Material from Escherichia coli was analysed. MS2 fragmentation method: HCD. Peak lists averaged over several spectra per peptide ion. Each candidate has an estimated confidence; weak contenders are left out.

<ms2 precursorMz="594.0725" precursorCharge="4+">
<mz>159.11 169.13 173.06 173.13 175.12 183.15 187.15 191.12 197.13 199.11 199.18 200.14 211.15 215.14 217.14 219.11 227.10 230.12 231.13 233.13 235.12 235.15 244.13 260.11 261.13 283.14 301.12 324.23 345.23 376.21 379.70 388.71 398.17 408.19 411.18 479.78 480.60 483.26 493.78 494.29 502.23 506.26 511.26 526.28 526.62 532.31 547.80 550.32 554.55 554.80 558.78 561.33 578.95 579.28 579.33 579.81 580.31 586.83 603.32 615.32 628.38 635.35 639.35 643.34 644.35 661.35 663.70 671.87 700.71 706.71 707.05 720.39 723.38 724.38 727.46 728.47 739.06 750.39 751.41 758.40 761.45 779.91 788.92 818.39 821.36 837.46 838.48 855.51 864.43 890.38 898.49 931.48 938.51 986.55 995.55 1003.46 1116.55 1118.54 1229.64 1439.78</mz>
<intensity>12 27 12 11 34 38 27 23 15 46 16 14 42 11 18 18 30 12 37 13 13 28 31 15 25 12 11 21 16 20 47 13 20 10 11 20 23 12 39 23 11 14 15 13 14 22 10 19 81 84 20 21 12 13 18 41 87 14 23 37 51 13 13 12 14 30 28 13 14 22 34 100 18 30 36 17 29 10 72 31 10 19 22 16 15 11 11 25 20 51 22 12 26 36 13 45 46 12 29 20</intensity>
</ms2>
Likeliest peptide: VPEGNIKHPLILLCHGFC[+57.0215]GIR
Confidence: low, 60%
Close rivals: none
Annotated peaks:
| m/z | ion |
|---|---|
| 175.12 | y1 |
| 345.23 | y3 |
| 197.13 | b2 |
| 720.39 | b7-H2O |
| 169.13 | a2 |